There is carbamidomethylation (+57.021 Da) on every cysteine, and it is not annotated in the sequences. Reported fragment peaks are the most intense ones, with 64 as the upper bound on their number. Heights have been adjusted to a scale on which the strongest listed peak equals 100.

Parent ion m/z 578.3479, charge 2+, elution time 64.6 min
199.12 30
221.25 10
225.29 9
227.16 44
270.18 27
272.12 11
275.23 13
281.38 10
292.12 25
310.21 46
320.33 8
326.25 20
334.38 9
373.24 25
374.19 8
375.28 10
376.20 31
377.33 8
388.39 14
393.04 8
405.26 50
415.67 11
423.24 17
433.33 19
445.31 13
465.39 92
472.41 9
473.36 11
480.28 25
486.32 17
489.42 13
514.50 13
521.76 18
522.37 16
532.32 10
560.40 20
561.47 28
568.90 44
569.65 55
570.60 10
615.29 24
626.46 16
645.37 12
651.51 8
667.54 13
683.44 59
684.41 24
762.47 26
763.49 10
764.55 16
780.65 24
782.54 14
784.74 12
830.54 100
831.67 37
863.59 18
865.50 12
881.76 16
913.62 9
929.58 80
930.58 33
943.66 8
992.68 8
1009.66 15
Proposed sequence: LLVFGHITQK (prob. 99%)
Formula: C55H90N14O13; Theoretical neutral mass: 1154.6812 Da; Backbone bonds with an ion: 8 of 9; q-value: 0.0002; Protein match: Porin (MXAN_5855, Q1D031); Position in protein: 87-96; Protein's organism: Myxococcus xanthus
Ion assignments: a2 at 199.12, b2 at 227.16, y2 at 275.23, b3 at 326.25, y3 at 376.20, y3 13C at 377.33, a4 at 445.31, y8++ at 465.39, b4 at 473.36, y4 at 489.42, prec-H2O++ at 569.65, y5 at 626.46, b6 at 667.54, y6 at 683.44, y6 13C at 684.41, b7-H2O at 762.47, b7-H2O 13C at 763.49, b7 at 780.65, y7 at 830.54, y7 13C at 831.67, b8-H2O at 863.59, y8 at 929.58, y8 13C at 930.58, b9-NH3 at 992.68, b9 at 1009.66

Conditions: The sample was obtained from Myxococcus xanthus DK 1622. The sample: strain: DK1622; material: colony cells from interaction zone; medium: CTT agar (1.5%); pairing: wild type with wild type (non-boundary); genotype: wild type. Protease for the digest: trypsin. The peptide ions were fragmented by CID; the mass spectrometer was LTQ Orbitrap Velos. Fragment tolerance: 0.5 m/z.